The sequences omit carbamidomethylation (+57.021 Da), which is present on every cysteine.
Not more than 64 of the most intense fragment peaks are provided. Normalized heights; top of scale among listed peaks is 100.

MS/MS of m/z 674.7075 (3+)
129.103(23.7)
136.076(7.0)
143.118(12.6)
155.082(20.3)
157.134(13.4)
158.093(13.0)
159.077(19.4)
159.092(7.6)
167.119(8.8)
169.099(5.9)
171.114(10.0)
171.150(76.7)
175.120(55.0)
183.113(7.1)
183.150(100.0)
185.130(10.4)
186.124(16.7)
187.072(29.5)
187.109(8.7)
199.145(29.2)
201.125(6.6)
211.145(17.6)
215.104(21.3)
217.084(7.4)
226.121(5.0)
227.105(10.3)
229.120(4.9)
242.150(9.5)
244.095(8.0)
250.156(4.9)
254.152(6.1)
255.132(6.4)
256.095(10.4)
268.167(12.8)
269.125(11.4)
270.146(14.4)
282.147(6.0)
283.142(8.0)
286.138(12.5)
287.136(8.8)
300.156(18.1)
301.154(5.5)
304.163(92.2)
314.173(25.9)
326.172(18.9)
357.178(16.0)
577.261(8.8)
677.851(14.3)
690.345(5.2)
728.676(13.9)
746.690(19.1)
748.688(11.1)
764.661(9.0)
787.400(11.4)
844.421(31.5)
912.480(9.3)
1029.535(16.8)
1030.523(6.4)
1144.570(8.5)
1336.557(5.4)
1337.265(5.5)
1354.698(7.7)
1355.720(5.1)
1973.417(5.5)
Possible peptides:
- VVDALGIPIDGKGPLGTDER, 99%
Chemical formula: C88H148N24O30
Calculated monoisotopic mass: 2021.0793 Da
Cleavages seen: 11 of 19
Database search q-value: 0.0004
Assigned peaks: 175.120 (y1 +R), 304.163 (y2 +E), 577.261 (y5 +GTD), 690.345 (y6 +L), 787.400 (y7 +P), 844.421 (y8 +G), 1029.535 (y10 +GK), 1144.570 (y11 +D), 1354.698 (y13 +PI), 677.851 (y13++), 912.480 (y18++), 199.145 (b2 +VV), 314.173 (b3 +D), 158.093 (y1-NH3), 287.136 (y2-NH3), 171.150 (a2), 242.150 (int ALG), 268.167 (int GIP), 300.156 (int DAL), 301.154 (int DGK), 326.172 (int PID), 357.178 (int DALG)

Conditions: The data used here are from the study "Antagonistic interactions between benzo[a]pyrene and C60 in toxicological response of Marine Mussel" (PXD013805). The sample originates from Mytilus galloprovincialis. The sample: material: digestive gland. Peptides were generated by digestion with trypsin. Run on LTQ Orbitrap Velos.